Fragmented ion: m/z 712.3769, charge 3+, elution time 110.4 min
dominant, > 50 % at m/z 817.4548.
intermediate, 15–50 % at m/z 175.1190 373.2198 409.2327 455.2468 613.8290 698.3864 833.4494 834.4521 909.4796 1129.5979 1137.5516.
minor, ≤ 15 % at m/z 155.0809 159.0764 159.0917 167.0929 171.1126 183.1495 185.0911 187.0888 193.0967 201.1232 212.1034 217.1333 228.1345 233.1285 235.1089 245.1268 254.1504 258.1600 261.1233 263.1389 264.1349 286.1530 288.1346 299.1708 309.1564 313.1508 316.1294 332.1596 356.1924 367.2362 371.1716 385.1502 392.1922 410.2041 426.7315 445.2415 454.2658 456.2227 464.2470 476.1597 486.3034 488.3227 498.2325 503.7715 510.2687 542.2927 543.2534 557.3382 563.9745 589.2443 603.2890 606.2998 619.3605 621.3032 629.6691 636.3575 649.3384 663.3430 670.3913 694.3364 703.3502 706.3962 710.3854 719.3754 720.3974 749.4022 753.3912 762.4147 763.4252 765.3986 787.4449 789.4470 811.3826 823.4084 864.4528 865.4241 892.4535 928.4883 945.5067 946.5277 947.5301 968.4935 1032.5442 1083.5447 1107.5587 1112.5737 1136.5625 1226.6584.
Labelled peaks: 817.4548 (y7); 909.4796 (b9); 613.8290 (y11²⁺); 373.2198 (y3); 698.3864 (b6); 1129.5979 (y10); 834.4521 (b8-H2O); 175.1190 (y1); 409.2327 (y7²⁺); 454.2658 (b4); 720.3974 (y6); 557.3382 (y5); 332.1596 (int SPF); 212.1034 (int PGG); 254.1504 (b2); 486.3034 (y4); 945.5067 (y8); 258.1600 (y2-H2O); 719.3754 (y14²⁺); 410.2041 (int PPSQ); 1032.5442 (y9); 217.1333 (int PF-CO); 1112.5737 (y10-NH3); 201.1232 (int LS); 261.1233 (int PY); 233.1285 (int PY-CO); 445.2415 (int LSPF); 155.0809 (int PG); 367.2362 (b3); 356.1924 (y3-NH3); 313.1508 (int PSQ); 670.3913 (a6); 245.1268 (int PF); 456.2227 (int PFPGG); 185.0911 (int SP); 1226.6584 (y11); 928.4883 (y8-NH3); 542.2927 (int PLSPF); 309.1564 (int PGGP); 235.1089 (int YA)
Candidate: (cam)-VPLSPFPGGPPSQPYAIPTR (very low, 35%)
Precursor neutral mass: 2134.109 Da

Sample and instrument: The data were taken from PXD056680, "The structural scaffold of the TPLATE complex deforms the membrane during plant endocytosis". Sample species: Arabidopsis thaliana. The peptides come from proteins digested with trypsin.